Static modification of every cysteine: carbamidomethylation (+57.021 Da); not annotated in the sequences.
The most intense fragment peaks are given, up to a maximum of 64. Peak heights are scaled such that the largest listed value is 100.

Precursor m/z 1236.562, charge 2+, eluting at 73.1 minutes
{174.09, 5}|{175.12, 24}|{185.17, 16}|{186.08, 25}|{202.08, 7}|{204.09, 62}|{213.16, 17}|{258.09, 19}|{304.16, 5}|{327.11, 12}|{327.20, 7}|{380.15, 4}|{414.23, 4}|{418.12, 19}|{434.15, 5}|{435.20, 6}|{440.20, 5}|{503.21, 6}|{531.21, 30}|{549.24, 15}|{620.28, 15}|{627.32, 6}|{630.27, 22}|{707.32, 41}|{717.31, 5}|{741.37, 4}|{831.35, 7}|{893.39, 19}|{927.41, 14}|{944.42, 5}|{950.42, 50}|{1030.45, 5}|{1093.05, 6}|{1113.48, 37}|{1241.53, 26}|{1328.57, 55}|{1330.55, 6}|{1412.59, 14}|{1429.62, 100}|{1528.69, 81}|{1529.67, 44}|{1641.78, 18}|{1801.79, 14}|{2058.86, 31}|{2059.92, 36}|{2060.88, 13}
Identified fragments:
mz,ion
175.12,y(1)
304.16,y(2)
435.20,y(3)
549.24,y(4)
620.28,y(5)
707.32,y(6)
893.39,y(7)
950.42,y(8)
1113.48,y(9)
1241.53,y(10)
1328.57,y(11)
1429.62,y(12)
1528.69,y(13)
1641.78,y(14)
1801.79,y(15)
2058.86,y(17)
213.16,b(2)
327.20,b(3)
414.23,b(4)
831.35,b(7)
944.42,b(8)
1412.59,y(12)-NH3
927.41,b(8)-NH3
185.17,a(2)
174.09,int NS-CO
202.08,int NS
258.09,int PC
418.12,int PCC
434.15,int CCI
531.21,int PCCI
630.27,int PCCIV
Match: LVNSPCCIVTSQYGWSANMER - high, 99%
PTMs: only the fixed ones
Formula: C104H162N30O34S3
Theoretical neutral mass: 2471.1032 Da
Matched intensity: 75%
Cleavages seen: 18 of 20
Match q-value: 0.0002
Source protein: Histidine kinase/HSP90-like ATPase domain-containing protein (DPMN_094843, A0A9D4L5F0)
Position in protein: 582-602

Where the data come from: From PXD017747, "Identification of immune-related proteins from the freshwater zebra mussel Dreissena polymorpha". The sample was prepared from Dreissena polymorpha. Digestion was done with trypsin. The spectra were recorded on Q Exactive HF.